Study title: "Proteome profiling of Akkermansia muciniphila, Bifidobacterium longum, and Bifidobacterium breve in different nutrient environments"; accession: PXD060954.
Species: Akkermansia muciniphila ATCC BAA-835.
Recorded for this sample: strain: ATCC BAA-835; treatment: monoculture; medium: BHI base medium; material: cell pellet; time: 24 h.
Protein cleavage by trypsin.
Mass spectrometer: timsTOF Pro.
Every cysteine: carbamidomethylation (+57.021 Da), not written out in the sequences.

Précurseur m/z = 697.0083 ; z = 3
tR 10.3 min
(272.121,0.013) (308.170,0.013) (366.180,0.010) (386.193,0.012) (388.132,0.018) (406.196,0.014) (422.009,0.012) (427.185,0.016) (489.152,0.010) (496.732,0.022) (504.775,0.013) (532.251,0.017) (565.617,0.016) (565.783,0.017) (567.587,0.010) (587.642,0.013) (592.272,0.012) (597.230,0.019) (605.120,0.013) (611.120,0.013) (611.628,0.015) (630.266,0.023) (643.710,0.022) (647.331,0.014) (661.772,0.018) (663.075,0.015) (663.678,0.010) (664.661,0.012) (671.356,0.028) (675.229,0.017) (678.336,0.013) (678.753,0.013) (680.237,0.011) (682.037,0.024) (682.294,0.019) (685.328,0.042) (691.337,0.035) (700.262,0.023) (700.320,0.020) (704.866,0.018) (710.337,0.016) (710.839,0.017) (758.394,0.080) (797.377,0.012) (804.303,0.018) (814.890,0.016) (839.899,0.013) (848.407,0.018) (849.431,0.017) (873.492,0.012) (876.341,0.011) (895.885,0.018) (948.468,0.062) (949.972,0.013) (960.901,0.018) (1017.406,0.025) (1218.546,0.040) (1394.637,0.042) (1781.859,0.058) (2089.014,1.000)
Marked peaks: y5 = 671.356; y6 +S = 758.394; y8²⁺ +HL = 504.775; y11²⁺ +SPT = 647.331; y14²⁺ +ADN = 797.377; y16 +ST = 1781.859; b3 +GHL = 308.170; b12 = 1218.546; b11-H2O²⁺ = 532.251; prec-NH3³⁺ = 691.337; prec = 2089.014
Leading candidate: GHLSTADNSPTHLSPVYHR (probable, 90%)
Modifications: none | Molecular formula: C90H137N29O29 | Mass error: -5.1 ppm | Bonds covered: 7 of 18 | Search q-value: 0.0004 | Protein: Molybdopterin oxidoreductase, iron-sulfur binding subunit (Amuc_1214, B2URF4) | Location: 464-482 | Measured neutral mass: 2088.003 Da | Order taken from the database: G1-L3, S4-T5, A6-N8, S9-T11, P15-R19